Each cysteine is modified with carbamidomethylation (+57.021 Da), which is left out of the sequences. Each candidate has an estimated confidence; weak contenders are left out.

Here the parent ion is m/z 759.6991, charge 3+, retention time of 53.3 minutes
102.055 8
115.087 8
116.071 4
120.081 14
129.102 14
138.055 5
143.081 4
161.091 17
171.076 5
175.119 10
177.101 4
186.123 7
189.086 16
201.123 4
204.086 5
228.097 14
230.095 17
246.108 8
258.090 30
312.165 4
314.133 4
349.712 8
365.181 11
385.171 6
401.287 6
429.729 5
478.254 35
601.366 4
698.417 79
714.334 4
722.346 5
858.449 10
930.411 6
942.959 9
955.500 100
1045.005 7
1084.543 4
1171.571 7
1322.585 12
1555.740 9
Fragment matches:
955.500	y8
698.417	y6
478.254	y8^2
258.090	int. PC
161.091	a2
230.095	int. PC-CO
189.086	b2
120.081	immonium F
228.097	b3-H2O
1322.585	b14
175.119	y1
858.449	y7
1555.740	y14
942.959	y18^2
349.712	y6^2
246.108	b3
102.055	immonium E
186.123	int. GK
1045.005	y20^2
1171.571	y10
385.171	int. PSEA
401.287	y3
429.729	y7^2
171.076	b2-H2O
722.346	b8
314.133	int. PSE
1084.543	y9
601.366	y5
Top candidate: TSGFGSGKPSEASEPCPAELLR
P(correct): 0.99
Alternative assignments: none
Modifications: only the fixed ones; Precursor error: +0.5 ppm; From protein: Microtubule cross-linking factor 1 (Mtcl1, Q3UHU5); Location: 777-798; Protein's organism: Mus musculus; Order not shown by the fragments: T1-S2, G5-K8, P9-A12, A18-E19

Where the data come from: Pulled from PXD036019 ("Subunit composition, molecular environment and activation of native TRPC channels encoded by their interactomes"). Organisms in this study: Mus musculus and Rattus norvegicus. Conditions of this sample: material: brain plasma membrane-enriched fraction; genotype: TRPC1 knockout; treatment: affinity purification with anti-TRPC1 antibodies (1A+1B); extract: solubilised in ComplexioLyte CL-91. Proteolysis: trypsin.